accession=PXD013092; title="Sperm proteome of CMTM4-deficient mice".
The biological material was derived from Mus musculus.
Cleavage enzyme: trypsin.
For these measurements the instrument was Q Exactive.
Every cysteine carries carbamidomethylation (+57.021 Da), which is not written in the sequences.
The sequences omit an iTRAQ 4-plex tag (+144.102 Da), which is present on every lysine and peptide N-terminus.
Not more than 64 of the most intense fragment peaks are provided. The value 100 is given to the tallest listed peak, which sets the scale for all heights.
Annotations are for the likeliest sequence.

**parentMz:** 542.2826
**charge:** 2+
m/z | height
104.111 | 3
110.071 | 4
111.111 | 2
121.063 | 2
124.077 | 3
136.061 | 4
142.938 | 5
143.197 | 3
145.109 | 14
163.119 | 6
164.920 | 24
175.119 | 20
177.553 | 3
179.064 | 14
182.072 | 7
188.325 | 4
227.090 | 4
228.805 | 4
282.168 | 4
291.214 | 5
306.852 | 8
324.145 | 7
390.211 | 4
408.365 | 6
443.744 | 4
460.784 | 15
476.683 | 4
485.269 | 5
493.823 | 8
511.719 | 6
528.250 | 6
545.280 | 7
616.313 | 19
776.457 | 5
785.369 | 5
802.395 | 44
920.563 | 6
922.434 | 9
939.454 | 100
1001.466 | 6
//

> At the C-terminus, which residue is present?
The residue is arginine (R).

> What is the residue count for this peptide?
Length: 8 residues.

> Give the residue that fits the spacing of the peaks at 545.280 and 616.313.
The gap comes to 71.033. The residue that fits is alanine (A), residue mass 71.037.

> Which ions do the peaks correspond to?
immonium H: 110.071
intact tag: 145.109
y1: 175.119
b1: 282.168
y5-NH3: 528.250
y5: 545.280
y6: 616.313
y7-NH3: 785.369
y7: 802.395

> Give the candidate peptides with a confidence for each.
HWAGQGQR
Match probability: 98%

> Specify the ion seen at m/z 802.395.
The signal at m/z 802.395 corresponds to y7, namely the last 7 residues (WAGQGQR), charge 1+.

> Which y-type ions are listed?
y1, y5, y6 and y7.

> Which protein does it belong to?
Protein SCO2 homolog, mitochondrial (Sco2, Q8VCL2), residues 34 to 41.

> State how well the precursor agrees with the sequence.
Taking 542.2819 as the calculated m/z, the error equals +1.4 ppm.